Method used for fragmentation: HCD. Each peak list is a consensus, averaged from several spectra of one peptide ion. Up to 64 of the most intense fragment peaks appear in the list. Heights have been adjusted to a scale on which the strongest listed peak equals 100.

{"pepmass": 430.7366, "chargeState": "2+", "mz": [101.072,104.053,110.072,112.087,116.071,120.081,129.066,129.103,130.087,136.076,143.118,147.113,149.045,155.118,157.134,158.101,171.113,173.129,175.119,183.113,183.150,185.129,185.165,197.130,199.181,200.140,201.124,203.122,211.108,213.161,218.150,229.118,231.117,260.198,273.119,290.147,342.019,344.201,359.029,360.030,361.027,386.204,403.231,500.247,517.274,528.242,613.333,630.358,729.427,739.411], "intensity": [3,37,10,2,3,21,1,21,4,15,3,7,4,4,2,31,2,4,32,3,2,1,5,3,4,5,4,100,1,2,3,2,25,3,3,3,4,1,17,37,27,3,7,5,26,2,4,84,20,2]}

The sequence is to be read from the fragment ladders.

The precursor m/z of 430.7366 at charge 2+ translates to a neutral mass of 859.459 Da.

The y ladder begins at 19.018 (water plus a proton) and is read from the C-terminus:
y1 175.119: +156.101 = R
y2 290.147: +115.028 = D
y3 403.231: +113.084 = L/I
y4 517.274: +114.043 = N
y5 630.358: +113.084 = L/I
y6 729.427: +99.069 = V
Gap from the last y ion to MH+: 131.04 = M

b series | from N-terminus | start H+ (1.007):
b2 231.117: +230.110 = a gap (could be E + T, or M + V, in either order)
b3 344.201: +113.084 = L/I

It matches MVLNLDR, which is 859.459 Da by calculation. The masses do not tell L from I, so that choice is not read from the ladders.

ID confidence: 99%
Peak annotations:
203.12 → a2
630.36 → y5
104.05 → imm. M
175.12 → y1
517.27 → y4
231.12 → b2
729.43 → y6
403.23 → y3
185.17 → internal-VL-CO
500.25 → y4-NH3
201.12 → internal-LD-CO
613.33 → y5-NH3
273.12 → y2-NH3
290.15 → y2
386.20 → y3-NH3
213.16 → internal-VL
112.09 → imm. R-NH3
229.12 → internal-LD
344.20 → b3